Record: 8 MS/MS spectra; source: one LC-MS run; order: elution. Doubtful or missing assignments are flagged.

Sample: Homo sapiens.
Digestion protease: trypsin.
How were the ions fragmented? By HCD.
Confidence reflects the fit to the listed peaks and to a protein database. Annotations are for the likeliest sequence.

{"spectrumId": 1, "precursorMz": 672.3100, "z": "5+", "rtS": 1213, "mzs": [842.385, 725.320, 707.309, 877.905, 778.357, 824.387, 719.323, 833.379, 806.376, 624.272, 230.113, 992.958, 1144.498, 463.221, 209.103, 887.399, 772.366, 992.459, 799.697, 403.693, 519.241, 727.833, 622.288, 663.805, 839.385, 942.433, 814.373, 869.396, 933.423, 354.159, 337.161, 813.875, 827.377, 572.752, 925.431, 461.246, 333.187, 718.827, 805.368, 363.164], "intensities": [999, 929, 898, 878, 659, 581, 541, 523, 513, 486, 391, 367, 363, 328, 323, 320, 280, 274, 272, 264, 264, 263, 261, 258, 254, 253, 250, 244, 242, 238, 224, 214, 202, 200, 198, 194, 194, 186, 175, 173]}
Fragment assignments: 842.385 y16-H2O 2+, 725.320 b7, 707.309 b7-H2O, 877.905 y17-H2O 2+, 778.357 y14-H2O 2+, 824.387 b8, 806.376 b8-H2O, 624.272 b6, 230.113 int. QT, 992.958 y19-NH3 2+, 1144.498 y10, 463.221 b9 2+, 209.103 b2, 887.399 y8, 772.366 y7, 992.459 y19-H2O 2+, 403.693 b8-H2O 2+, 727.833 y13-H2O 2+, 622.288 y11 2+, 663.805 y12-H2O 2+, 942.433 y18-NH3 2+, 814.373 y15-NH3 2+, 354.159 b7-H2O 2+, 337.161 b3, 813.875 y15-H2O 2+, 572.752 y10 2+, 925.431 b9, 461.246 y4, 333.187 y3, 363.164 b7 2+
Best match: AHQTGETVTGSGTQTQAGATQTVEQDSSHQTGR selected as M+1
P(correct): 45%
Other possibilities: AHQTGETVTGSGTQTQAGATQ[Deamidated]TVEQDSSHQTGR, probability 15%; AHQTGETVTGSGTQ[Deamidated]TQAGATQTVEQDSSHQTGR, probability 15%; AHQTGETVTGSGTQTQ[Deamidated]AGATQTVEQDSSHQTGR, probability 10%

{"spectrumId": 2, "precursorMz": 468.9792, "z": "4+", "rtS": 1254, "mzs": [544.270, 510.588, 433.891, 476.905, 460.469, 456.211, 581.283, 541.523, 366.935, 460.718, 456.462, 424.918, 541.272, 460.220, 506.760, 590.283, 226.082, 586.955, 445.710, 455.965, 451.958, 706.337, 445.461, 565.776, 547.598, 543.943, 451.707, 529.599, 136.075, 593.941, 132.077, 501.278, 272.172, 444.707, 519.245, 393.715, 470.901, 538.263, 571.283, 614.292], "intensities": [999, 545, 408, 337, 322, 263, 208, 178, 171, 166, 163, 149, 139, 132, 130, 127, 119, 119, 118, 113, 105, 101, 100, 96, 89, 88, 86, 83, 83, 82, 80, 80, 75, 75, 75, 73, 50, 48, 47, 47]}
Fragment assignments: 544.270 y13 3+, 510.588 y12 3+, 433.891 y10 3+, 476.905 y11 3+, 456.211 int. Q[Deamidated]PQT, 506.760 y8 2+, 226.082 b2-NH3, 586.955 y14 3+, 706.337 y11-NH3 2+, 501.278 y4, 393.715 y6 2+
Best match: NQTTEMRPERQ[Deamidated]PQTR
P(correct): 90%
Other possibilities: NQTTEMRPERQPQ[Deamidated]TR, probability 5%
The fragments leave the site open.
Cleavages seen: 8 of 14

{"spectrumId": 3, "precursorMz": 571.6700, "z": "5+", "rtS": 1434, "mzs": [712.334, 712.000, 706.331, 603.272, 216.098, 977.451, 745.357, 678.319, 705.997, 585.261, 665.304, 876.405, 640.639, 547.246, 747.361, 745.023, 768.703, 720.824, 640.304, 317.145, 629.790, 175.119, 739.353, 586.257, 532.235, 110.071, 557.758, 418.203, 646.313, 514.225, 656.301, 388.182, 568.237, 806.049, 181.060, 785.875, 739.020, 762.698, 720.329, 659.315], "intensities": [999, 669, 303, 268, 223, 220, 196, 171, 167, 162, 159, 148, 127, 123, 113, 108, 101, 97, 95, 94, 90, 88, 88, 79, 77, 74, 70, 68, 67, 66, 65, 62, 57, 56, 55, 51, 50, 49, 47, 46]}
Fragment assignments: 603.272 b6, 216.098 b2, 977.451 y8, 585.261 b6-H2O, 665.304 y12 2+, 876.405 y7, 547.246 y4, 747.361 y6, 720.824 y13-NH3 2+, 317.145 b3, 629.790 y11 2+, 175.119 y1, 532.235 b5, 110.071 imm. H, 557.758 y9 2+, 418.203 y3, 646.313 y5, 514.225 b5-H2O, 656.301 y12-H2O 2+, 388.182 int. TSQA, 785.875 y14 2+, 720.329 y13-H2O 2+
Best match: SQTSQAVTGGHTQ[Deamidated]IQAGSHTETVEQDR
P(correct): 50%
Other possibilities: SQTSQAVTGGHTQIQAGSHTETVEQDR selected as M+1, probability 45%; SQTSQAVTGGHTQIQ[Deamidated]AGSHTETVEQDR, probability 5%

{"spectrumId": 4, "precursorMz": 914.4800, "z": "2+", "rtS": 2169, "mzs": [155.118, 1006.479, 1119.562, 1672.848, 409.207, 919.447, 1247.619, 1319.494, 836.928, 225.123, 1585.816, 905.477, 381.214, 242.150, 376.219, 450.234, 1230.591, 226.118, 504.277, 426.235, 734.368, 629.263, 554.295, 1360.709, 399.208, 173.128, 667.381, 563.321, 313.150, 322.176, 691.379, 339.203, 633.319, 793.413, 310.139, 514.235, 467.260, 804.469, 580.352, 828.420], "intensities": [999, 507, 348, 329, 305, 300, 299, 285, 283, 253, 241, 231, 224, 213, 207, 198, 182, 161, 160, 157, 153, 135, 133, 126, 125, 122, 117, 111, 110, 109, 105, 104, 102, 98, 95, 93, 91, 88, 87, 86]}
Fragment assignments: 1006.479 y9, 1119.562 y10, 1672.848 y15, 919.447 y8, 1247.619 y11, 836.928 y15 2+, 225.123 b2-H2O, 1585.816 y14, 905.477 parent-H2O 2+, 242.150 int. QI, 376.219 y3, 450.234 b4-H2O, 1230.591 y11-NH3, 226.118 int. PQ, 504.277 y4, 426.235 int. SPQI, 734.368 y6, 1360.709 y12, 667.381 int. PQIQLS, 563.321 b5-H2O, 313.150 int. SPQ, 322.176 b3-H2O, 691.379 b6-H2O, 339.203 int. PQI, 633.319 y5, 793.413 y14 2+, 467.260 int. PQIQ, 828.420 y15-NH3 2+
Best match: [Acetyl]-ISPQIQLSGQTEQTQK
P(correct): 90%
Cleavages seen: 11 of 15

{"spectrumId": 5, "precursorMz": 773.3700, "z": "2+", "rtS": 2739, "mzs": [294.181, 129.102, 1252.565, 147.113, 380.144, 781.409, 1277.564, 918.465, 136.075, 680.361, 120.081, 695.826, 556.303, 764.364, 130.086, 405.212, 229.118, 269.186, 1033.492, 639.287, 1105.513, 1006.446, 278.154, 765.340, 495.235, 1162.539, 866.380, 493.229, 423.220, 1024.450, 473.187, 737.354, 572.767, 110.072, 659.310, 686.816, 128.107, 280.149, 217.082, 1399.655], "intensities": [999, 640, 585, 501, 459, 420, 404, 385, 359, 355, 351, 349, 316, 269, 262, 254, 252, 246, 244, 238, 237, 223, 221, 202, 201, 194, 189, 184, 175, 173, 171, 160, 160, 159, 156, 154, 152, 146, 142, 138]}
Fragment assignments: 294.181 y2, 129.102 y1-H2O, 1252.565 b11, 147.113 y1, 781.409 y7, 1277.564 y11, 918.465 y8, 680.361 y6, 120.081 imm. F, 695.826 y12 2+, 764.364 parent-H2O 2+, 130.086 y1-NH3, 405.212 y3-H2O, 229.118 int. LD, 269.186 b2, 1033.492 y9, 639.287 y11 2+, 1105.513 b10-H2O, 1006.446 b9-H2O, 765.340 b6, 1162.539 y10, 866.380 b7, 423.220 y3, 1024.450 b9, 473.187 int. LDED, 572.767 y10-H2O 2+, 110.072 imm. H, 686.816 y12-H2O 2+, 128.107 a1
Best match: [Acetyl]-LLDEDHTGTVEFK
P(correct): 90%
Cleavages seen: 11 of 12

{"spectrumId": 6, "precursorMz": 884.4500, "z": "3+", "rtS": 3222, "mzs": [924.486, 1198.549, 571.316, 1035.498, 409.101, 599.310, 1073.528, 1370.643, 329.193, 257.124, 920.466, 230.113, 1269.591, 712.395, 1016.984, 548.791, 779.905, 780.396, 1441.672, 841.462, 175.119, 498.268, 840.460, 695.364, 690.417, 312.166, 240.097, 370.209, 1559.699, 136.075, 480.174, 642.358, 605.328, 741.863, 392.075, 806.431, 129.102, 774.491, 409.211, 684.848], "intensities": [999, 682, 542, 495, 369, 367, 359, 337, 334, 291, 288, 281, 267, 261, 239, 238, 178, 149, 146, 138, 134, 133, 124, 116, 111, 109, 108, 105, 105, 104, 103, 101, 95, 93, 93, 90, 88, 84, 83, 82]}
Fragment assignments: 1198.549 y10, 571.316 a5, 1035.498 y9, 599.310 b5, 1370.643 y12, 257.124 int. QQ, 920.466 y8, 230.113 b2, 1269.591 y11, 712.395 b6, 1441.672 y13, 841.462 b7 iso1, 175.119 y1, 498.268 int. QQQL, 840.460 b7, 695.364 b6-NH3, 690.417 y6, 370.209 int. QQL, 136.075 imm. Y
Best match: TQQQLLQQQLATAYDDDTTSLLR selected as M+1
P(correct): 90%
Cleavages seen: 12 of 22

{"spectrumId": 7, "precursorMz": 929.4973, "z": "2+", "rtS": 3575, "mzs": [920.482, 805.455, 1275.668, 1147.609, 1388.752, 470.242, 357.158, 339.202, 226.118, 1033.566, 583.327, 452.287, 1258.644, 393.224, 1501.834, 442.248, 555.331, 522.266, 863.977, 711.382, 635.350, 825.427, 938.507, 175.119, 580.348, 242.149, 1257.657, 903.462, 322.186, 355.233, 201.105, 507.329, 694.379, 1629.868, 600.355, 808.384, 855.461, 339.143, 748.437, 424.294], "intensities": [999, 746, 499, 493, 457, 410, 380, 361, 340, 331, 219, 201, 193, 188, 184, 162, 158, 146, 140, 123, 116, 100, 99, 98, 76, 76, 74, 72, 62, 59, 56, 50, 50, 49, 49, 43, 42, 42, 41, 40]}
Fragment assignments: 920.482 y8, 805.455 y7, 1275.668 y11, 1147.609 y10, 1388.752 y12, 470.242 b4, 357.158 b3, 339.202 int. PQL, 226.118 int. PQ, 1033.566 y9, 583.327 b5, 452.287 int. PQLL, 1258.644 y11-NH3, 393.224 y3, 1501.834 y13, 442.248 a4, 555.331 a5, 522.266 y4, 863.977 y15 2+, 711.382 b6, 635.350 y5, 825.427 b7, 938.507 b8, 175.119 y1, 580.348 int. PQLLQ, 242.149 int. QL, 1257.657 y11-H2O, 903.462 y8-NH3, 322.186 y2, 355.233 int. QLL, 201.105 a2, 855.461 y15-NH3 2+, 748.437 y6
Best match: MPQLLQNIN[Deamidated]GIIEAFR
P(correct): 99%
Cleavages seen: 14 of 15

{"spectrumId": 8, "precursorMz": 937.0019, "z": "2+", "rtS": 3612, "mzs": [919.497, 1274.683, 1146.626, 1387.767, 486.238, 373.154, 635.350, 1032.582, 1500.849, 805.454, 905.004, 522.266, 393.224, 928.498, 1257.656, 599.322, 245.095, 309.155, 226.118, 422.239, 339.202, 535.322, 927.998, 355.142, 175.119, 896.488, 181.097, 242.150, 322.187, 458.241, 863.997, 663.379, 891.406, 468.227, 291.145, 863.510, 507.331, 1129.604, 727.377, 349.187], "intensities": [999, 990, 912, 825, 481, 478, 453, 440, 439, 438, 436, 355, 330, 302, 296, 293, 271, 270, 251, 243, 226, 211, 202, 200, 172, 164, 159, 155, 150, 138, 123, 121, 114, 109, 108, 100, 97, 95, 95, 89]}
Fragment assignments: 919.497 y8, 1274.683 y11, 1146.626 y10, 1387.767 y12, 486.238 b4, 373.154 b3, 635.350 y5, 1032.582 y9, 1500.849 y13, 805.454 y7, 905.004 parent-CH4SO 2+, 522.266 y4, 393.224 y3, 928.498 parent-H2O 2+ iso1, 1257.656 y11-NH3, 599.322 b5, 245.095 b2, 309.155 b3-CH4SO, 226.118 int. PQ, 422.239 b4-CH4SO, 339.202 int. PQL, 535.322 b5-CH4SO, 927.998 parent-H2O 2+, 355.142 b3-H2O, 175.119 y1, 181.097 b2-CH4SO, 242.150 int. QL, 322.187 y2, 458.241 a4, 663.379 b6-CH4SO, 468.227 b4-H2O, 1129.604 y10-NH3, 727.377 b6
Best match: M[Oxidation]PQLLQNINGIIEAFR
P(correct): 99%
Cleavages seen: 13 of 15